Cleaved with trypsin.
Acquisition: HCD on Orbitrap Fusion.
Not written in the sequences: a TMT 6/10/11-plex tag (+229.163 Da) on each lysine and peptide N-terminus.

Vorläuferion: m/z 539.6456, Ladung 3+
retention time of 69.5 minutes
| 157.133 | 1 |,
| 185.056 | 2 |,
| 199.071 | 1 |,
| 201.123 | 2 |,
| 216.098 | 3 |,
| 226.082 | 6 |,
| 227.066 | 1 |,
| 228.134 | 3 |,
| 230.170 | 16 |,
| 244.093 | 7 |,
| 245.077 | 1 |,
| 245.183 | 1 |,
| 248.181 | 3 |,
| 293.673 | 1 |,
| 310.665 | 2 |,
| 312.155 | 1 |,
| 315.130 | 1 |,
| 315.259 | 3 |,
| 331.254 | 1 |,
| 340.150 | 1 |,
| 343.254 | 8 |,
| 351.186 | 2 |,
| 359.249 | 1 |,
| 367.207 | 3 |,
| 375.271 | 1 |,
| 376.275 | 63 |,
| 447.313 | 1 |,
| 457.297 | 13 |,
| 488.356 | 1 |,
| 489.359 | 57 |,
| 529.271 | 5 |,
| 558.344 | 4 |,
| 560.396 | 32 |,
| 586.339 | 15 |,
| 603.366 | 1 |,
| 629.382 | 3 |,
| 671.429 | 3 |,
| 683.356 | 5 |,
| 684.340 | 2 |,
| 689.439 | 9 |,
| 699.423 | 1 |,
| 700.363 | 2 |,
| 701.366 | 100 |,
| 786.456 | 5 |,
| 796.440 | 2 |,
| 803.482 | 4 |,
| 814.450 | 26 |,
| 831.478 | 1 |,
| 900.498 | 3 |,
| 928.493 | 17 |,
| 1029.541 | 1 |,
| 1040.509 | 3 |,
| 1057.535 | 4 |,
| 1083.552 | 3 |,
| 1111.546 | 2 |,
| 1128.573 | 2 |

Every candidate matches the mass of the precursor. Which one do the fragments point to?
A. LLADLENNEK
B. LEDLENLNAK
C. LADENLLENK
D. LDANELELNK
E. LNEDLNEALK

LNEDLNEALK, listed as E. b and y ions matched in the spectrum: 3 for A, 3 for B, 2 for C, 2 for D and 14 for E.

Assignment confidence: 99%
Matched peaks:
ion	m/z
internal NE-28	216.098
internal NE-18	226.082
internal ED-18	227.066
internal LN	228.134
whole tag	230.170
internal NE	244.093
internal ED	245.077
y2^2+	245.183
internal NEA	315.130
a1	315.259
b1	343.254
y1-17	359.249
y1	376.275
b2	457.297
y2	489.359
a3	558.344
y3	560.396
b3	586.339
y4-18	671.429
b4-18	683.356
b4-17	684.340
y4	689.439
b4	701.366
y5-17	786.456
b5-18	796.440
y5	803.482
b5	814.450
a6	900.498
b6	928.493
a7	1029.541
b7-17	1040.509
b7	1057.535
b8-17	1111.546
b8	1128.573